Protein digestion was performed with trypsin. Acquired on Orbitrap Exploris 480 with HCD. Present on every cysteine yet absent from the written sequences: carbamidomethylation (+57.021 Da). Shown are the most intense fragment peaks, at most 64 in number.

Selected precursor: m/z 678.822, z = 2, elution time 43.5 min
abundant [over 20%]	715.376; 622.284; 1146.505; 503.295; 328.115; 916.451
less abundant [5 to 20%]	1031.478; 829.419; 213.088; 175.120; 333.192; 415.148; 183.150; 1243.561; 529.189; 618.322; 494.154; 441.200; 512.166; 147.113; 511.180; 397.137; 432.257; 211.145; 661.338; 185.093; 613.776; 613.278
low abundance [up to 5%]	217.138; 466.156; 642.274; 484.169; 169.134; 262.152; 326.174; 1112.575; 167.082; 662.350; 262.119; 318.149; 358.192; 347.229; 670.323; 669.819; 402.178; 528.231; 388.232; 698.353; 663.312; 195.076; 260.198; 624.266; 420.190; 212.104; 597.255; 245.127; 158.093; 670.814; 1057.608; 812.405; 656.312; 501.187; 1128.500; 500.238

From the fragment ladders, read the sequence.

Precursor m/z 678.822, charge 2+, neutral mass 1355.629 Da.

Starting from water plus a proton (19.018), the y series reads from the C-terminus:
y1 175.120: +156.102 = R
y2 262.152: +87.032 = S
y3 333.192: +71.040 = A
y4 432.257: +99.065 = V
y5 503.295: +71.038 = A
y6 618.322: +115.027 = D
y7 715.376: +97.054 = P
y8 829.419: +114.043 = N
y9 916.451: +87.032 = S
y10 1031.478: +115.027 = D
y11 1146.505: +115.027 = D
y12 1243.561: +97.056 = P
Subtract the last y ion from the whole peptide (MH+): 113.08 = L/I

b series from the N-terminal end, starting value H+ (1.007):
b2 211.145: +210.138 = possibly L/I + P (order not shown)
b3 326.174: +115.029 = D
b4 441.200: +115.026 = D
b5 528.231: +87.031 = S
b6 642.274: +114.043 = N

Record: peptide LPDDSNPDAVASR, matched; mass 1355.632 Da, calculated. These steps cannot tell L from I.

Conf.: 99%
Peak labels: y1-NH3+ 158.093 | y1+ 175.120 | a2+ 183.150 | internal PD-CO 185.093 | b2+ 211.145 | internal NP 212.104 | internal PD 213.088 | y2-NH3+ 245.127 | y2+ 262.152 | b3+ 326.174 | internal PDD 328.115 | y3+ 333.192 | y7++ 358.192 | internal PDDS 415.148 | y4+ 432.257 | b4+ 441.200 | a5+ 500.238 | y5+ 503.295 | b5+ 528.231 | internal PDDSN 529.189 | y12-H2O++ 613.278 | y12-NH3++ 613.776 | y6+ 618.322 | y12++ 622.284 | b6-H2O+ 624.266 | b6+ 642.274 | precursor-H2O++ 669.819 | precursor-H2O++ 13C 670.323 | y7-NH3+ 698.353 | y7+ 715.376 | y8+ 829.419 | y9+ 916.451 | y10+ 1031.478 | y11-H2O+ 1128.500 | y11+ 1146.505 | y12+ 1243.561